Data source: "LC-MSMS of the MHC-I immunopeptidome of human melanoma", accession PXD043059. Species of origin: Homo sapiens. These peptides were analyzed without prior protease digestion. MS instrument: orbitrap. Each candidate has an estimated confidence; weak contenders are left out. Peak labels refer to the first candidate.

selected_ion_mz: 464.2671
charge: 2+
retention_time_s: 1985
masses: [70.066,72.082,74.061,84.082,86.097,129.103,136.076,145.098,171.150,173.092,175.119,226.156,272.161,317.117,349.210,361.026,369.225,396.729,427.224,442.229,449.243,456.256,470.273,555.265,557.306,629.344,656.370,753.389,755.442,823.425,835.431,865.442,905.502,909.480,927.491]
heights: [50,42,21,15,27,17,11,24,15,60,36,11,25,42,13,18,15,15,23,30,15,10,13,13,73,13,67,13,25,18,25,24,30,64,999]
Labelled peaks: y1 +R = 175.119 | y3 +PP = 369.225 | y4 +T = 470.273 | y5 +S = 557.306 | y7 +VV = 755.442 | b2 +TA = 173.092 | b3 +V = 272.161 | a1 = 74.061 | a2 = 145.098 | immonium P = 70.066 | immonium V = 72.082
Proposed sequence: TAVVSTPPR
Est. probability: 99%
Modified residues: none
Monoisotopic mass: 926.5185 Da
Mass error: +1.2 ppm
Bond coverage: 6 of 8
Protein match: Threonine--tRNA ligase, mitochondrial (TARS2, Q9BW92)
Location: 22-30
Protein's organism: Homo sapiens
Neutral mass: 926.520 Da
Order not fixed by the main ion series: T1-A2